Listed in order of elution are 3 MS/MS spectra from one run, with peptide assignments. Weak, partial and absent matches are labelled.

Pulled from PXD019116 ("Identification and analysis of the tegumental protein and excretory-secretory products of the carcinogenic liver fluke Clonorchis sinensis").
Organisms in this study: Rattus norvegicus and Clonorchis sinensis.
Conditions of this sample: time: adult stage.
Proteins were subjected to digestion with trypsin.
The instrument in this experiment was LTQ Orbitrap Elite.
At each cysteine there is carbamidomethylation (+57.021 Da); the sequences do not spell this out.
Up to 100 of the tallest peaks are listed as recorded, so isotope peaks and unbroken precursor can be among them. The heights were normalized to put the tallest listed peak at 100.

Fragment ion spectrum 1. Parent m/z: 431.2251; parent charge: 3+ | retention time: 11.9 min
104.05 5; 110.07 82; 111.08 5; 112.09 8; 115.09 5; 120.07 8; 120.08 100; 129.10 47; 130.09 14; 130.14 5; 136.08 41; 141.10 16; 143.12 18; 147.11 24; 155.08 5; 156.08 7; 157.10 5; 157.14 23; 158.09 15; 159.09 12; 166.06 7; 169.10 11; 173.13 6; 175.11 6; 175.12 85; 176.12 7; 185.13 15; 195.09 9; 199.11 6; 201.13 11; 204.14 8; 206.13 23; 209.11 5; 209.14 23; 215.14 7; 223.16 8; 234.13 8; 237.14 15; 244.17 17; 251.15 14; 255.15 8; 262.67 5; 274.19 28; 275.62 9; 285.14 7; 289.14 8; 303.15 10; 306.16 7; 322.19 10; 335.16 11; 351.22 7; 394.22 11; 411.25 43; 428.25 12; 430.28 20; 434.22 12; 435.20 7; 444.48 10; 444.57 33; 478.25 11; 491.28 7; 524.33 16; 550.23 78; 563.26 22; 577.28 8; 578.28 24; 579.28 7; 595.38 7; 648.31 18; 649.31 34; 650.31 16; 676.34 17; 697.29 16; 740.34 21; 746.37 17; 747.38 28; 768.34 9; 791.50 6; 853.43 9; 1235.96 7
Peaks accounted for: no assignments
Shortlist: not identified

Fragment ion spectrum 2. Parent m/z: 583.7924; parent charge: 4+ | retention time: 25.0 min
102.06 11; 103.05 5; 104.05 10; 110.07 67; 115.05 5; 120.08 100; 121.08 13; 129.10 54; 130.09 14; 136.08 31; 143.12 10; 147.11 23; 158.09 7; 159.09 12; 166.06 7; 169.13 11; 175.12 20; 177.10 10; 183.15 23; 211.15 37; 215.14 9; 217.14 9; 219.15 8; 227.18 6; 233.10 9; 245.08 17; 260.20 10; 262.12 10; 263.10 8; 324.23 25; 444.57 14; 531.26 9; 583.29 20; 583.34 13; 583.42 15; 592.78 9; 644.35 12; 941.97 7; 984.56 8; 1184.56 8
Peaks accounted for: no assignments
Shortlist: unknown

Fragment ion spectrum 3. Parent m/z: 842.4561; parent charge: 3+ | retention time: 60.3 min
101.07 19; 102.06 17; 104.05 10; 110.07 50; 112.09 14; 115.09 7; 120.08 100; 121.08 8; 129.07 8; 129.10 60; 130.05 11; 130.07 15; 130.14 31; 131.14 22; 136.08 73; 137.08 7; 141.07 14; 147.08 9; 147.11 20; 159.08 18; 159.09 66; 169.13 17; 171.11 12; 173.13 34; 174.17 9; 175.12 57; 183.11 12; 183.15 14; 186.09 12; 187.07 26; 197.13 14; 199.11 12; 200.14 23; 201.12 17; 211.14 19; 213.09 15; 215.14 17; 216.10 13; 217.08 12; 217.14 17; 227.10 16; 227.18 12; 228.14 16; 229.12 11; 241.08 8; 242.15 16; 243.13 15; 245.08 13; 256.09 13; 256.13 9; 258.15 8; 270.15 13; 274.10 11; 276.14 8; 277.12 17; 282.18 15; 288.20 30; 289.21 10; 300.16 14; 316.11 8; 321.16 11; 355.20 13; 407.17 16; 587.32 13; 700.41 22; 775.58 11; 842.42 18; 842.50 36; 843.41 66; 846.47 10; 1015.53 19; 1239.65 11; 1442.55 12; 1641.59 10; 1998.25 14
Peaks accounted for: no assignments
Shortlist: unassigned